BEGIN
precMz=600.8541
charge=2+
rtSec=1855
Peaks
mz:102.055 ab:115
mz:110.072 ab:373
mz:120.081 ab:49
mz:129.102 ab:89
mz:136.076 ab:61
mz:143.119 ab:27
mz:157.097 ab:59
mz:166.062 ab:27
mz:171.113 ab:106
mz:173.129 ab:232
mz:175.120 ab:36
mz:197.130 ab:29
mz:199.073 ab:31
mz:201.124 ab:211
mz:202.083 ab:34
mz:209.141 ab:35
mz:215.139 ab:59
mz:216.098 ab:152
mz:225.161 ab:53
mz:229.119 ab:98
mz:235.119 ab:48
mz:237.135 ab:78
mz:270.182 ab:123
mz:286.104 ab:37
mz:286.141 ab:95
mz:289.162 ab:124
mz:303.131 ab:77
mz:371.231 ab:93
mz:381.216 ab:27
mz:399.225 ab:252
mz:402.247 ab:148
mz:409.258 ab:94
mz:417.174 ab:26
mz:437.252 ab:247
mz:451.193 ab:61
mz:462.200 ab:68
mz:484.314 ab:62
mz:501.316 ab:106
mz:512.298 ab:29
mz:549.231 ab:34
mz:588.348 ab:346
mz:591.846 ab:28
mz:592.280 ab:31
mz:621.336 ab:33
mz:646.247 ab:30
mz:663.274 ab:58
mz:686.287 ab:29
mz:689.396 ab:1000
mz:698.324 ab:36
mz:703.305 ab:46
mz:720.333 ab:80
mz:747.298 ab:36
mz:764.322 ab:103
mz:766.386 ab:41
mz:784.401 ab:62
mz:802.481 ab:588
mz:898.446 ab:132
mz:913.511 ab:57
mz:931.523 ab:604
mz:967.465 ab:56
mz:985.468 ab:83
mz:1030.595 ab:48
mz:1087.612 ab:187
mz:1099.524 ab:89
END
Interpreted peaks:
102.055 Imm-E
129.102 GV-CO internal
143.119 a2
157.097 GV internal
171.113 b2
175.120 y1
197.130 IT-H2O internal
201.124 VE-CO internal
215.139 IT internal
229.119 VE internal
270.182 b3
286.141 GVE internal
289.162 y3
371.231 a4
381.216 b4-H2O
399.225 b4
402.247 y4
501.316 y5
588.348 y6
591.846 precursor-H2O++
689.396 y7
802.481 y8
913.511 y9-H2O
931.523 y9
1030.595 y10
1087.612 y11
Sequence: LGVEITSVIGGR
Confidence: 99%
Mods: none | Error: +5.2 ppm | Intensity explained: 62% | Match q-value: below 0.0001 | Protein: Probable dihydroorotate dehydrogenase B (NAD(+)), electron transfer subunit (pyrK, Q6LYR9) | Taxon: Methanococcus maripaludis | Stretches of unproven order: none

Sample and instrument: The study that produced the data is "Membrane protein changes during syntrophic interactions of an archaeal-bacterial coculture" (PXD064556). Species listed for the study: Nitratidesulfovibrio vulgaris str. Hildenborough and Methanococcus maripaludis S2. The sample: treatment: monoculture; material: whole cells; medium: CCMA medium, anaerobic, 37 °C; time: stationary phase. Digestion: trypsin. Fragmentation by HCD; spectra measured on Orbitrap Exploris 480.